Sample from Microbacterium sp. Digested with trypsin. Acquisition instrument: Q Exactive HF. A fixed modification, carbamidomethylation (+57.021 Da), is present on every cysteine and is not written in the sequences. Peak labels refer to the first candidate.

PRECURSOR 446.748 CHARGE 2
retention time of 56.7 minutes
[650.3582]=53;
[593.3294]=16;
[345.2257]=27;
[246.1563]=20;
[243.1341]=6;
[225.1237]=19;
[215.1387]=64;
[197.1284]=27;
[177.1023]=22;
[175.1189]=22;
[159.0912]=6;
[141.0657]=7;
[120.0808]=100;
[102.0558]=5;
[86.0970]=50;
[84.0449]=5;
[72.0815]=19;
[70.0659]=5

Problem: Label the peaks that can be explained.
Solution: 72.0815 [V immonium] | 84.0449 [E-H2O immonium] | 86.0970 [L/I immonium] | 102.0558 [a1] | 120.0808 [F immonium] | 175.1189 [y1] | 215.1387 [a2] | 225.1237 [b2-H2O] | 243.1341 [b2] | 246.1563 [y2] | 345.2257 [y3] | 650.3582 [y6]

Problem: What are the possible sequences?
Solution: ELGFTVAR
Estimated confidence: very strong

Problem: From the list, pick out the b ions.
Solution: b2.

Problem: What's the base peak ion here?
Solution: Ion F immonium is the peak at m/z 120.0808: the immonium ion of phenylalanine.

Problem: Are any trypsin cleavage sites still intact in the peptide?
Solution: None were missed.

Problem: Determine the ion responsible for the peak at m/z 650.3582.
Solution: mz=650.3582; ion=y6; description=the last 6 residues (GFTVAR), charge 1+